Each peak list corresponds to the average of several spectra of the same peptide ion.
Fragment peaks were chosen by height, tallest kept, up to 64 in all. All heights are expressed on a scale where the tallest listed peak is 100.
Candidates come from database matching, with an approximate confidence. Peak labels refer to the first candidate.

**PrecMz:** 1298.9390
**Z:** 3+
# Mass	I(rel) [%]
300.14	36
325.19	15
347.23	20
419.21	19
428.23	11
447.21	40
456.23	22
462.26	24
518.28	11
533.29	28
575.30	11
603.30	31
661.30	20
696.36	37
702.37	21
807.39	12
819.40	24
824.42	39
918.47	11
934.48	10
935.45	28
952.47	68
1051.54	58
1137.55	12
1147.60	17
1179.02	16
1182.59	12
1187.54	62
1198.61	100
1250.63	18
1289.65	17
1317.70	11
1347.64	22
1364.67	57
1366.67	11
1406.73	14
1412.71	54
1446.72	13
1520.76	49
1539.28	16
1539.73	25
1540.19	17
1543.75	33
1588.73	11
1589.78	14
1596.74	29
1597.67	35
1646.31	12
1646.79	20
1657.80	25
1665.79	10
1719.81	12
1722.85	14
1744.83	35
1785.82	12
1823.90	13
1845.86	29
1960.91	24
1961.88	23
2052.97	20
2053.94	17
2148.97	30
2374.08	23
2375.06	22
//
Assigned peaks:
347.23  y3
462.26  y4
533.29  y5
696.36  y6
824.42  y7
952.47  y8
1051.54  y9
1198.61  y10
1412.71  y12
1543.75  y13
1657.80  y14
1744.83  y15
1845.86  y16
1960.91  y17
2148.97  y19
2374.08  y21
1187.54  y21++
1539.73  y27++
1785.82  y31++
325.19  b4
456.23  b5
603.30  b6
702.37  b7
1406.73  b13
807.39  y7-NH3
934.48  y8-H2O
935.45  y8-NH3
1179.02  y21-NH3++
1588.73  y28-NH3++
428.23  a5
575.30  a6
300.14  int. PAM
447.21  int. PAMF
661.30  int. PAMFVN[+0.9840]
1961.88  y17 M+1
2375.06  y21 M+1
Best match: GVPAMFVN[+0.9840]GKYQLN[+0.9840]PQGMDTSNMDVFVQQYADTVK (0.98)
PTMs: deamidation on N8 and deamidation on N14 | Chemical formula: C171H260N42O56S3 | Backbone bonds with an ion: 22 of 34 | Protein match: Thiol:disulfide interchange protein DsbA (dsbA, P0AEG4) | Species: Escherichia coli | Residues the ladder does not order: G1-A4, G9-L13, P15-Q16, G17-M18, D24-V25, T33-K35

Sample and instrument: Organism: Escherichia coli. Fragmentation by HCD.